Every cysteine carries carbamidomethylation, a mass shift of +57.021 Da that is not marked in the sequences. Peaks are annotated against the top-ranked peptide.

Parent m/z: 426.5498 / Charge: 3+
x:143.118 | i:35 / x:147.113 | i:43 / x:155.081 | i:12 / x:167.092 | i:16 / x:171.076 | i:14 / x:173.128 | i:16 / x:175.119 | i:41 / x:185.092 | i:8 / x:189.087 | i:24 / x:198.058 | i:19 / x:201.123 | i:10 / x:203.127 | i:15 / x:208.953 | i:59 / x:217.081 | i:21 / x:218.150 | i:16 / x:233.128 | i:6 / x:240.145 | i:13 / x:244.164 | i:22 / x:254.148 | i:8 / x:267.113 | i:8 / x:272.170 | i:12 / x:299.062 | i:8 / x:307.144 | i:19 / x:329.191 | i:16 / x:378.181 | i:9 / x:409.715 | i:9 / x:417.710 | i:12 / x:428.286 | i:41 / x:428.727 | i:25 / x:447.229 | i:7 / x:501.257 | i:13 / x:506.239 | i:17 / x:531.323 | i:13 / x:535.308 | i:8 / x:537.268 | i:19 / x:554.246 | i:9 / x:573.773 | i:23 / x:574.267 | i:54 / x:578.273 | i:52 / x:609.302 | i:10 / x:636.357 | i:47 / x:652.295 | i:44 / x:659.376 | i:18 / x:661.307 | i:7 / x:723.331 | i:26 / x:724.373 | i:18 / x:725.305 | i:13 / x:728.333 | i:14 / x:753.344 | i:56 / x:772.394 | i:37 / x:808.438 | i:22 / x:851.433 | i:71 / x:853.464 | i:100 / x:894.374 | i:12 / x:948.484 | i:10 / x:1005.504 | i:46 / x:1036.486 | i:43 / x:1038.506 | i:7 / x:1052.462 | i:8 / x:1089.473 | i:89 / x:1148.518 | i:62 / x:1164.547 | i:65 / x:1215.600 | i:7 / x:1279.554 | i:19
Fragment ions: 147.113 [y1 +K]; 307.144 [y2 +C]; 378.181 [y3 +A]; 506.239 [y5 +GA]; 894.374 [y8 +VCE]; 1036.486 [y9 +K[+14.0157]]; 1164.547 [y10 +Q]; 772.394 [b6]; 573.773 [y10-H2O++]; 574.267 [y10-NH3++]
ID: IQK[+14.0157]VCEGAACK
Match confidence: medium
Also possible: IQKVCE[+14.0157]GAACK (very low)
Protein: Complement C5 (C5, P01031); Precursor neutral mass: 1276.628 Da

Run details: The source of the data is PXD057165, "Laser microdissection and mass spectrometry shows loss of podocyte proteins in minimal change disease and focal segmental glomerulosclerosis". Organism: Homo sapiens. Conditions of this sample: material: kidney glomeruli (laser-microdissected, FFPE biopsy); clinical group: membranous nephropathy. The enzyme used for digestion was trypsin. The mass spectrometer was Q Exactive.